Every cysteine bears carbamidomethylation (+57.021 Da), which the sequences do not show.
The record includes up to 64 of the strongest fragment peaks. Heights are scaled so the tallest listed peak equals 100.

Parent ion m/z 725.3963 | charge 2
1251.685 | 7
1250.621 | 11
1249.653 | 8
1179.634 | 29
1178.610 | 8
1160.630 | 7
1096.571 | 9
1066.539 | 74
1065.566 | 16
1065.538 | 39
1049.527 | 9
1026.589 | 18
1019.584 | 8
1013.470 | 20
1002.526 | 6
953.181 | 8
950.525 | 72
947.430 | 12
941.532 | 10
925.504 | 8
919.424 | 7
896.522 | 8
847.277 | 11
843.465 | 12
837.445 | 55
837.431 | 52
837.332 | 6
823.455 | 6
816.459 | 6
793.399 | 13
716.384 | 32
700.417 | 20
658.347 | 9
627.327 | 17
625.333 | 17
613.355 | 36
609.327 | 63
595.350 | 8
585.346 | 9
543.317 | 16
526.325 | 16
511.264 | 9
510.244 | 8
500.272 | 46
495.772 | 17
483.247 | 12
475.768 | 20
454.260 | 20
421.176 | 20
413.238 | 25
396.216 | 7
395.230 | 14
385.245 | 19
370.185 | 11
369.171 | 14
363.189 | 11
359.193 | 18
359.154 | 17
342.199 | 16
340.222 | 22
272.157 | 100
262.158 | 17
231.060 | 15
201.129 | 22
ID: SLALDLLDVFDTK (prob. 0.99)
Chemical formula: C66H108N14O22
Mass error: +1.2 ppm
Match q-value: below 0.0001
Protein match: CubicO group peptidase, beta-lactamase class C family (SAMN05444388_11120, A0A1M5T7T5)
Location: 370-382
Organism: Flavobacterium johnsoniae
Observed mass: 1448.778 Da
Residues the ladder does not order: S1-L2, L7-D8, V9-F10, D11-K13
Fragment matches:
mz,ion
272.157,b3
342.199,internal LDL
363.189,y3
385.245,b4
413.238,internal LALD
475.768,y8++
500.272,b5
595.350,b6-H2O
609.327,y5
613.355,b6
625.333,y11++
716.384,prec-H2O++
823.455,b8-H2O
837.431,y7
950.525,y8
1065.538,y9
1160.630,y10-H2O
1178.610,y10
1249.653,y11

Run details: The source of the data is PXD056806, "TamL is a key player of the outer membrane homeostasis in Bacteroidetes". The sample was prepared from Flavobacterium johnsoniae. Conditions of this sample: medium: CYE medium. Digestion protease: trypsin. The instrument in this experiment was timsTOF Pro.